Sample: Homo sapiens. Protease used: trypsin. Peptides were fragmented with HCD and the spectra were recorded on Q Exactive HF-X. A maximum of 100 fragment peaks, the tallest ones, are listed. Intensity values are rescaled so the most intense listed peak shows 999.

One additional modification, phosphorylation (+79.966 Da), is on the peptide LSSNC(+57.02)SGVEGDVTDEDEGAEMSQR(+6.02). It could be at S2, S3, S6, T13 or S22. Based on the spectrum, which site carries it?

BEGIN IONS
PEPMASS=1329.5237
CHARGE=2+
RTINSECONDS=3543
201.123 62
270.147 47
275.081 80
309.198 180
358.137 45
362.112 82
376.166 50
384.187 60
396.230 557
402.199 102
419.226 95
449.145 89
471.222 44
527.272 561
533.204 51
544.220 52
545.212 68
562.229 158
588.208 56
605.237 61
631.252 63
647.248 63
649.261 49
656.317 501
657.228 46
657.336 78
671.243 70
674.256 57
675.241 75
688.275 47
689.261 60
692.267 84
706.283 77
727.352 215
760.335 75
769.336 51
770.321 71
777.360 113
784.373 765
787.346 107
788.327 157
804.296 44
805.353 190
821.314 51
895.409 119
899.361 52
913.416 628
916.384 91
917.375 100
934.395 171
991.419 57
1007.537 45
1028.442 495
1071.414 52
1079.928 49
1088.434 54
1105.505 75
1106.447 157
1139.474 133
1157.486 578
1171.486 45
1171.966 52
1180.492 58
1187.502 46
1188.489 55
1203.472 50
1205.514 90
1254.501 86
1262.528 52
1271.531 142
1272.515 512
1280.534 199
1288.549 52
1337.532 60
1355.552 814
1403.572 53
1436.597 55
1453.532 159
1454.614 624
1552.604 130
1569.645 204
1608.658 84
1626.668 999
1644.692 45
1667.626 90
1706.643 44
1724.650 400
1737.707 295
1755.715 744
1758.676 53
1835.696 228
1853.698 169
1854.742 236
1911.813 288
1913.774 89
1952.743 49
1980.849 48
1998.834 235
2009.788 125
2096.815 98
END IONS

Assigned site T13: LSSNC(+57.02)SGVEGDVT(+79.97)DEDEGAEMSQR(+6.02). With the modification on T13 there is a fit to b8 at 805.353, b9 at 934.395 and y15 at 1724.650; with it on S6 there is not. It is T13, and not S22, that fits y7 at 784.373, y8 at 913.416 and y10 at 1157.486. The ion evidence from b8 at 805.353, b9 at 934.395 and y15 at 1724.650 matches a modified T13 and not a modification on S3.

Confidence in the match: 0.99
Ion assignments:
  309.198 y2
  396.230 y3
  527.272 y4
  656.317 y5
  727.352 y6
  784.373 y7
  913.416 y8
  1028.442 y9
  1157.486 y10
  1272.515 y11
  1453.532 y12
  1552.604 y13
  1667.626 y14
  1724.650 y15
  1853.698 y16
  1952.743 y17
  2009.788 y18
  2096.815 y19
  201.123 b2
  402.199 b4
  562.229 b5
  649.261 b6
  706.283 b7
  805.353 b8
  934.395 b9
  991.419 b10
  1106.447 b11
  1205.514 b12
  895.409 y8-H2O
  1139.474 y10-H2O
  1254.501 y11-H2O
  1355.552 y12-H3PO4
  1454.614 y13-H3PO4
  1569.645 y14-H3PO4
  1626.668 y15-H3PO4
  1706.643 y15-H2O
  1755.715 y16-H3PO4
  1835.696 y16-H2O
  1911.813 y18-H3PO4
  1998.834 y19-H3PO4
  1079.928 y20-H3PO4++
  270.147 b3-H2O
  384.187 b4-H2O
  544.220 b5-H2O
  631.252 b6-H2O
  688.275 b7-H2O
  689.261 b7-NH3
  787.346 b8-H2O
  788.327 b8-NH3
  916.384 b9-H2O
  917.375 b9-NH3
  1088.434 b11-H2O
  1187.502 b12-H2O
  1188.489 b12-NH3
  1288.549 b13-H3PO4
  1403.572 b14-H3PO4
  777.360 a8
  1280.534 precursor-H3PO4++
  275.081 internal NC(+57.02)
  362.112 internal SNC(+57.02)
  449.145 internal SSNC(+57.02)